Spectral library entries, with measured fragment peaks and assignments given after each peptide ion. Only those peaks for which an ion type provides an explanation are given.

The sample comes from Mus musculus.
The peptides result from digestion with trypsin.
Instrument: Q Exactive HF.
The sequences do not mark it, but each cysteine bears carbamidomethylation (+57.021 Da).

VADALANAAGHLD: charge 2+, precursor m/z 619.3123
(86.097 60%) (imm L/I)
(110.072 22%) (imm H)
(143.081 10%) (internal AA)
(143.118 77%) (a2)
(157.133 8%) (internal AL-CO)
(159.076 8%) (internal AD-CO)
(171.113 60%) (b2)
(185.129 16%) (internal AL)
(186.087 5%) (internal AN)
(187.072 18%) (internal AD)
(195.088 23%) (internal GH)
(251.150 14%) (internal HL)
(258.108 42%) (internal ADA)
(266.125 16%) (internal AGH)
(283.141 8%) (y6-H2O^2)
(286.140 100%) (b3)
(300.154 21%) (internal DAL)
(308.173 15%) (internal GHL)
(329.182 25%) (a4)
(337.160 10%) (internal AAGH)
(357.178 39%) (b4)
(371.193 31%) (internal ADAL)
(379.209 11%) (internal AGHL)
(384.188 43%) (y3)
(441.210 42%) (y4)
(442.266 10%) (a5)
(470.262 9%) (b5)
(512.246 37%) (y5)
(583.284 32%) (y6)
(680.302 9%) (y7-NH3)
(697.326 42%) (y7)
(751.333 8%) (y8-NH3)
(768.363 90%) (y8)
(881.444 38%) (y9)
(952.488 17%) (y10)
(1067.511 38%) (y11)
(1138.541 14%) (y12)
Est. probability: 0.99